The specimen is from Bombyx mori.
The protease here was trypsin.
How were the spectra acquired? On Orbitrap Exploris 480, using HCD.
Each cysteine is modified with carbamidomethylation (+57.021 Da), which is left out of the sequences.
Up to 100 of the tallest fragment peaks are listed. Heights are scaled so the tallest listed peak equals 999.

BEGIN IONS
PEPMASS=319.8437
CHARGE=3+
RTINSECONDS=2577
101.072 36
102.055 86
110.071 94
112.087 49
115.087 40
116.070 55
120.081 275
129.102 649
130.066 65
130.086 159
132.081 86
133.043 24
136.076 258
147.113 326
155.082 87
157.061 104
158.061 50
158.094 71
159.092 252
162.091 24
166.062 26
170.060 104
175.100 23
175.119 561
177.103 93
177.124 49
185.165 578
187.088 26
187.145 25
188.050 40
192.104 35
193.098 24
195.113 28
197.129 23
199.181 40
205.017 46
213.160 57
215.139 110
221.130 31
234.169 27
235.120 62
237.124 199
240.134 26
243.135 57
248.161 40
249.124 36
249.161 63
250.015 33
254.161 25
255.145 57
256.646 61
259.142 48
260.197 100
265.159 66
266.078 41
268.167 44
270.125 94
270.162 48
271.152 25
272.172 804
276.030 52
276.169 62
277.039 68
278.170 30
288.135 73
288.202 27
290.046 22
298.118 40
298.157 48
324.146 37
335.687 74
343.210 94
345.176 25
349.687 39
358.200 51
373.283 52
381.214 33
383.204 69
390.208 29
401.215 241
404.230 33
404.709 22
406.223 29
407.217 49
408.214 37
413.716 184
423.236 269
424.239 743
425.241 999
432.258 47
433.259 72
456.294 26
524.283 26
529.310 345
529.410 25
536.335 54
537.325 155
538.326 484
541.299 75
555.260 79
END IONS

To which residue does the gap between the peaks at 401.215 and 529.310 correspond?
The step is 128.095; lysine (K) has residue mass 128.095 and matches it.

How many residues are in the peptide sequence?
Residues: 7.

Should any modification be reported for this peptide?
No, there is none to report.

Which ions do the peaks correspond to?
272.17 (y2), 175.12 (y1), 529.31 (y4), 159.09 (imm. W), 401.22 (y3), 413.72 (y6-H2O(2+)), 215.14 (a2), 102.06 (imm. E), 158.09 (y1-NH3), 383.20 (y3-H2O), 265.16 (y4(2+)), 256.65 (y4-NH3(2+)), 255.15 (y2-NH3), 243.14 (b2), 358.20 (y5(2+)), 112.09 (imm. R-NH3), 349.69 (y5-NH3(2+)), 192.10 (y3-H2O(2+)), 254.16 (y2-H2O)

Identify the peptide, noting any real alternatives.
#1 LEWKEPR, probability 99%

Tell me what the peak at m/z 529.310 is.
m/z 529.310 represents y4, namely the last 4 residues (KEPR), charge 1+.